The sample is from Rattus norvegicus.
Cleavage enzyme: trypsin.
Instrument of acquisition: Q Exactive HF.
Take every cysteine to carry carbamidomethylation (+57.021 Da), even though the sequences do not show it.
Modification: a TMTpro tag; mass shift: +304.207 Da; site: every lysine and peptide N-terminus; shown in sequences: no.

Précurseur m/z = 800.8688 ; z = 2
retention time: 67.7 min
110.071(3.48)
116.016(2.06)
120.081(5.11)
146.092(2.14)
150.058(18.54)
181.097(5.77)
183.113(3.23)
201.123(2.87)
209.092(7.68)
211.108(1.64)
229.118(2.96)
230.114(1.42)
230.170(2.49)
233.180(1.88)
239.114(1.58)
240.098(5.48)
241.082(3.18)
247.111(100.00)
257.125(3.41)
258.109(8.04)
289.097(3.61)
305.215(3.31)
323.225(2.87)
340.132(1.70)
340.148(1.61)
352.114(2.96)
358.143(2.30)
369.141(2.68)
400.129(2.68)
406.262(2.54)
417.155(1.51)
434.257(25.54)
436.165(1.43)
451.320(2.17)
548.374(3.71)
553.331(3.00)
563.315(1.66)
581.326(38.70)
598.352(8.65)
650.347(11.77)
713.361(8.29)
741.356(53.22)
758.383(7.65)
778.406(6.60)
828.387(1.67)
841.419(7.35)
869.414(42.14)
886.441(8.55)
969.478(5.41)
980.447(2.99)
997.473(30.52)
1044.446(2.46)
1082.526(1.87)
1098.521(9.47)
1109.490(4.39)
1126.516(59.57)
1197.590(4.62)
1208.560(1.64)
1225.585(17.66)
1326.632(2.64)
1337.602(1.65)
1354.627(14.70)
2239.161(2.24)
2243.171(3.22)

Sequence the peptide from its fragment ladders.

The uncharged mass of the precursor at m/z 800.8688 (2+) is 1599.723 Da.

The b ladder begins at 1.007 (a proton) and is read from the N-terminus:
b1 434.257: +433.250 = E with the terminal +304.21
b2 581.326: +147.069 = F
b3 741.356: +160.030 = C(+57.02)
b4 869.414: +128.058 = Q
b5 997.473: +128.059 = Q
b6 1126.516: +129.043 = E
b7 1225.585: +99.069 = V
b8 1354.627: +129.042 = E
What is left from the last b ion to MH+ less water: 228.09 = a gap, perhaps D + L/I, or E + V, or M + P, or N + N

Together the steps give EFCQQEVE{228.09}, with each open stretch written as its mass.

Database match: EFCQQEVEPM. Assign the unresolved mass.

PM accounts for the 228.09 gap (calc. 228.093).
Total: 1599.723 Da calculated, 1599.723 Da from the precursor.

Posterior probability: 0.99
Labelled peaks: 150.06 (y1), 247.11 (y2), 434.26 (b1), 581.33 (b2), 741.36 (b3), 869.41 (b4), 997.47 (b5), 1126.52 (b6), 1225.59 (b7), 1354.63 (b8), 358.14 (y3-H2O), 563.32 (b2-H2O), 980.45 (b5-NH3), 1109.49 (b6-NH3), 1208.56 (b7-NH3), 1337.60 (b8-NH3), 406.26 (a1), 553.33 (a2), 713.36 (a3), 841.42 (a4), 969.48 (a5), 1098.52 (a6), 1197.59 (a7), 1326.63 (a8), 201.12 (int. EV-CO), 211.11 (int. EV-H2O), 229.12 (int. EV), 230.11 (int. QE-CO), 240.10 (int. QE-H2O), 257.13 (int. QQ), 258.11 (int. QE), 289.10 (int. CQ), 417.16 (int. CQQ), 436.17 (int. FCQ), 120.08 (immonium F), 305.22 (intact tag)